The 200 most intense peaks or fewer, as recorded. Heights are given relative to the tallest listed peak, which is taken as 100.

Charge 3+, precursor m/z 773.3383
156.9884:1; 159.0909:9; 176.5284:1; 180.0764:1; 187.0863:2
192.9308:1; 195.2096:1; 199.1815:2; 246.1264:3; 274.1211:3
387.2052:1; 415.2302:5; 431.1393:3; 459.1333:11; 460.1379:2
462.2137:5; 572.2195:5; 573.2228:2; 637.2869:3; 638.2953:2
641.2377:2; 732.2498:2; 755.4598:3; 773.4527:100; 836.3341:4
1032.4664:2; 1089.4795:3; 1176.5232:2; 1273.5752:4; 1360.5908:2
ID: C(+39.99)EWLC(+57.02)LLSPSGPVC(+57.02)TC(+57.02)PNGK
Conf.: 0.70
Matched peaks: 159.0909 imm. W, 246.1264 int(LC(+57.02)-CO), 274.1211 int(LC(+57.02)), 387.2052 int(LC(+57.02)L), 415.2302 y4, 431.1393 a3, 459.1333 b3, 460.1379 b3 13C, 572.2195 b4, 573.2228 b4 13C, 637.2869 y12++, 732.2498 b5, 836.3341 y7, 1032.4664 y9, 1089.4795 y10, 1176.5232 y11, 1273.5752 y12, 1360.5908 y13

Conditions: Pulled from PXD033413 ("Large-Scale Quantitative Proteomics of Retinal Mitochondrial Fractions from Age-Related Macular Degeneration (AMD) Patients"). organism=Homo sapiens. Recorded for this sample: material: retinal pigment epithelium, organelle-enriched fraction; clinical group: early AMD (Minnesota Grading System stage 2). Enzyme: trypsin. Note that the instrument was Orbitrap Fusion Lumos.